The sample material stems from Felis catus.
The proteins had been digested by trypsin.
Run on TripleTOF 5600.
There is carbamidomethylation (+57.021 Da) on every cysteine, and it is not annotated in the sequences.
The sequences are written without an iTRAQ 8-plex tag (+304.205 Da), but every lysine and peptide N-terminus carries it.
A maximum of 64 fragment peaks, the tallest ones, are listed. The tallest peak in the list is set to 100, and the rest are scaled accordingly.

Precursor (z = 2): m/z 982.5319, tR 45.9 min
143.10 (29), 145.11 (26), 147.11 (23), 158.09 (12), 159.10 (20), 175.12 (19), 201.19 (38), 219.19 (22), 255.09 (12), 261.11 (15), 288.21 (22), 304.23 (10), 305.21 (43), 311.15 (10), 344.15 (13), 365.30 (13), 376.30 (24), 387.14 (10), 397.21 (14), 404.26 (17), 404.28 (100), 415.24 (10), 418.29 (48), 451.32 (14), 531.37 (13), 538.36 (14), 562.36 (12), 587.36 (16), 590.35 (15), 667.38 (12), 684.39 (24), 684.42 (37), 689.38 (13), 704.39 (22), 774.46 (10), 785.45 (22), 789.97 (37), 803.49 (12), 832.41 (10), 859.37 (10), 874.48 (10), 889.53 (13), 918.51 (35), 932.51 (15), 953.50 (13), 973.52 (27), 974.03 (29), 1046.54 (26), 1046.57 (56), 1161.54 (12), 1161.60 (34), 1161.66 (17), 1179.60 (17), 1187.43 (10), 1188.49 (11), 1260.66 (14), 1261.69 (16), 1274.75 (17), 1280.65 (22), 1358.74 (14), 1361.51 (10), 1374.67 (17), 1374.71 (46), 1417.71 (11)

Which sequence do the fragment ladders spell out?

The precursor's neutral mass is 1963.049 Da, given m/z 982.5319 and charge 2+.

Start at 19.018 (water plus a proton) and follow the y series from the C-terminus:
y1 175.12: +156.10 = R
y 587.36: +412.24 = a gap (residues unknown)
y 785.45: +198.09 = a gap, perhaps P + T
y 932.51: +147.06 = F
y 1046.57: +114.06 = N
y 1161.60: +115.03 = D
y 1260.66: +99.06 = V
y 1374.71: +114.05 = N
Last y ion to whole peptide (MH+): 589.35 = a gap, perhaps E + R, or V + W, after taking off the terminal +304.21

b ions read from the N-terminal end; the starting point is a proton (1.007):
b1 404.28: +403.27 = V with the terminal +304.21
b2 590.35: +186.07 = W
b3 704.39: +114.04 = N
b 1179.60: +475.21 = a gap (residues unknown)
b 1280.65: +101.05 = T

Across the two ladders, b 1280.65 to the complement of y 587.36: 97.05 = P

Combined: VWNVDNFTP<412.24>R. These steps give only the mass of each gap.

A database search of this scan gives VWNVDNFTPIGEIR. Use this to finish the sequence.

412.24 Da is IGEI, whose residues add up to 412.232.
Its calculated mass is 1963.047 Da, and the precursor gives 1963.049.

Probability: 99%
Peak identities:
- y1-NH3+, 158.09
- y1+, 175.12
- cleaved tag, 305.21
- b1+, 404.28
- a2+, 562.36
- y5+, 587.36
- b2+, 590.35
- y6-NH3+, 667.38
- y6+, 684.39
- b3+, 704.39
- y7+, 785.45
- b5+, 918.51
- y8+, 932.51
- prec-H2O++, 973.52
- prec-NH3++, 974.03
- y9+, 1046.57
- y10+, 1161.60
- b7+, 1179.60
- y11+, 1260.66
- b8+, 1280.65
- y12+, 1374.71